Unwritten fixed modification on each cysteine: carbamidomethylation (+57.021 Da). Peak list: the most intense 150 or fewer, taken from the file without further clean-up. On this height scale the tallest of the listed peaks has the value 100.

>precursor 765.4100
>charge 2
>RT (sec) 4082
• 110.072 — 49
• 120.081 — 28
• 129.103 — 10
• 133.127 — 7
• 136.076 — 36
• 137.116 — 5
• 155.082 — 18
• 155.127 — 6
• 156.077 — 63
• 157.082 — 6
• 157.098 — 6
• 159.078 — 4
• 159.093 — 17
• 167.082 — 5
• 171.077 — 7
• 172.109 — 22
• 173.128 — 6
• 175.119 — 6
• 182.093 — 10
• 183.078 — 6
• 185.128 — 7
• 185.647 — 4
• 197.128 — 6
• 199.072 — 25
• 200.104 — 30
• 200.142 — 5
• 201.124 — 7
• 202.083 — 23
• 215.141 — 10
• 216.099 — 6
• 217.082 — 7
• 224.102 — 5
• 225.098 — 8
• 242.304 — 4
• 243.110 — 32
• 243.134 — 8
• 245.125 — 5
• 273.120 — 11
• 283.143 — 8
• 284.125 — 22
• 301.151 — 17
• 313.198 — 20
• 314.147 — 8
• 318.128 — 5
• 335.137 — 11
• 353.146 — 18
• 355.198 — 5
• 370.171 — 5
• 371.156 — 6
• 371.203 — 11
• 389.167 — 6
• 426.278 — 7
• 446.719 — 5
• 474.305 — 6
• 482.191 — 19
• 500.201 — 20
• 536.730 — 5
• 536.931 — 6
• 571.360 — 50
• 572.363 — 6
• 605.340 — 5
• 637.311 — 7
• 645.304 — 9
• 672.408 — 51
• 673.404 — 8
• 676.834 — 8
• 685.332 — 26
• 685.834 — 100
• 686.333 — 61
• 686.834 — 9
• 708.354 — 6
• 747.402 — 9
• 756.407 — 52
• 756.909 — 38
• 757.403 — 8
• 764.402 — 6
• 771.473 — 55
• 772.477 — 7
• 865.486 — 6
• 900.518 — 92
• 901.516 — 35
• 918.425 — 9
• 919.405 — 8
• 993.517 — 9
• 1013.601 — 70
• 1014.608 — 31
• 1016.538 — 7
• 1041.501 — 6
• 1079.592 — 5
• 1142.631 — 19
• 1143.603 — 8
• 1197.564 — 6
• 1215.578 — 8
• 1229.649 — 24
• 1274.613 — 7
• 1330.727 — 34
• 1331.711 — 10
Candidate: QATSEIEVTPSVLR
Estimated confidence: 99%
Formula: C65H112N18O24
Theoretical neutral mass: 1528.8097 Da
Precursor error: -2.8 ppm
From protein: Partitioning defective 3 homolog (PARD3, Q8TEW0)
Residues: 120-133
Organism: Homo sapiens
Neutral mass: 1528.805 Da
Ions assigned:
mz,ion
900.518,y8
1013.601,y9
771.473,y7
756.407,precursor-H2O++
672.408,y6
571.360,y5
756.909,precursor-H2O++ 13C
901.516,y8 13C
1330.727,y12
1014.608,y9 13C
200.104,b2
199.072,SE-H2O internal
284.125,b3-NH3
172.109,a2
500.201,b5-NH3
301.151,b3
215.141,EI-CO internal
182.093,b2-H2O
283.143,b3-H2O
243.134,EI internal
217.082,SE internal
772.477,y7 13C
201.124,VT internal
173.128,VT-CO internal
474.305,y4
183.078,b2-NH3
389.167,ATSE internal
175.119,y1
572.363,y5 13C
371.156,b4-NH3
370.171,b4-H2O
318.128,TSE internal

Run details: Source species: Homo sapiens. The data were collected using HCD fragmentation.